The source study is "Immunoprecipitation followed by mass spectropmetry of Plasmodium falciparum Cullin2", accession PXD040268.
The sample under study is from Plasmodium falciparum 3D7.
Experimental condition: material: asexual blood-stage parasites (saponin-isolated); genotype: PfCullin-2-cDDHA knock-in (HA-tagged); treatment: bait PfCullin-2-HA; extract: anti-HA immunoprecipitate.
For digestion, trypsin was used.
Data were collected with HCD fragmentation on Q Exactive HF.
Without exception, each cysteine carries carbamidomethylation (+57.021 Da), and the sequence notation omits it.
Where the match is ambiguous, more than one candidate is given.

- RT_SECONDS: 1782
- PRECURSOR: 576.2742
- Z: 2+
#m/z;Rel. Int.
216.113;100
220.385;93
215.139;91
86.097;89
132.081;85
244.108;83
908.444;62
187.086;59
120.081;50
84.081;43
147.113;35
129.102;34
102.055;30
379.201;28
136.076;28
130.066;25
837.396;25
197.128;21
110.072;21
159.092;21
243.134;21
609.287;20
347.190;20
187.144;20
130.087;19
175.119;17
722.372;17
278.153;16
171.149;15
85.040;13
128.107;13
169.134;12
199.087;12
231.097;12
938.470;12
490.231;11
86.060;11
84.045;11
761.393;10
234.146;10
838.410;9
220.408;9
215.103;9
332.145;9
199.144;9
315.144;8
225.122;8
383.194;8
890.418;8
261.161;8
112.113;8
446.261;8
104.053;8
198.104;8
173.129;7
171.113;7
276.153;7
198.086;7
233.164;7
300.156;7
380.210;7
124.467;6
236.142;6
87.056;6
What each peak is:
imm E-18	84.045
imm K-17	84.081
imm L/I	86.097
imm E	102.055
imm M	104.053
y1-18	129.102
y1-17	130.087
y1	147.113
imm W	159.092
a2	216.113
b2	244.108
y2	278.153
int. ADL	300.156
b3	315.144
int. TET	332.145
y3	379.201
y4-18	490.231
y5	609.287
y6	722.372
y7	837.396
y8-18	890.418
y8	908.444
Interpretation: GWADLTETMK
Reliability: 99%
Modifications: none
Chemical formula: C50H78N12O17S
Theoretical neutral mass: 1150.5329 Da
Matched intensity: 45%
Bond coverage: 7 of 9
Protein's organism: Plasmodium falciparum
Measured neutral mass: 1150.534 Da
Order not fixed by the main ion series: G1-W2, T6-E7